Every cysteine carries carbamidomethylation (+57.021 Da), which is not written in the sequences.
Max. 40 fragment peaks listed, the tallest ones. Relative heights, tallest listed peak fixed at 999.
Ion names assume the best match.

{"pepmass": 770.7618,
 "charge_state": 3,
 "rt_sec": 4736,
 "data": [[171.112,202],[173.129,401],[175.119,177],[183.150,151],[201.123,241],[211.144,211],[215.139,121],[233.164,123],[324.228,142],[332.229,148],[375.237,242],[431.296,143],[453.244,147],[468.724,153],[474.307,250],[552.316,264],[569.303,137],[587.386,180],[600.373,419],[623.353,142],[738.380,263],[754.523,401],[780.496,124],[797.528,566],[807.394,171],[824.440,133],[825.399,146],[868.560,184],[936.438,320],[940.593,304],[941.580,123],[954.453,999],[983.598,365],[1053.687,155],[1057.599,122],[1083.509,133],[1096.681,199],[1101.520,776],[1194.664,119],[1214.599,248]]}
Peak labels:
ion	m/z
b9	954.453
b10	1101.520
y7	797.528
y9	983.598
b9-18	936.438
b5	552.316
b7	738.380
y4	474.307
b11	1214.599
y3	375.237
internal PI	211.144
internal VA	171.112
y10	1096.681
y8	868.560
y5	587.386
b8-18	807.394
b9-18^2	468.724
internal PI-28	183.150
b4	453.244
b8	825.399
b6	623.353
internal PII	324.228
b10-18	1083.509
y7-17	780.496
internal TI	215.139
Leading candidate: HTTIVADSEFLLDAPIIVGK[Carbamyl]K
Assignment confidence: 90%
Lower-ranked matches: -
Modified residues: carbamylation on K20; Formula: C105H172N26O32; Mass error: +0.2 ppm; Explained intensity: 68%; Source protein: Dolichyl-diphosphooligosaccharide--protein glycosyltransferase 48 kDa subunit (DPMN_119533, A0A9D4GLX7); Location: 150-170; Species: Dreissena polymorpha; Order not shown by the fragments: H1-I4, P15-I16, G19-K21

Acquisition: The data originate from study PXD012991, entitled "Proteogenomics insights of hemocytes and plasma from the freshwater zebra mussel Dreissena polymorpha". Taxon: Dreissena polymorpha. The peptides come from proteins digested with trypsin. The instrument used was Q Exactive.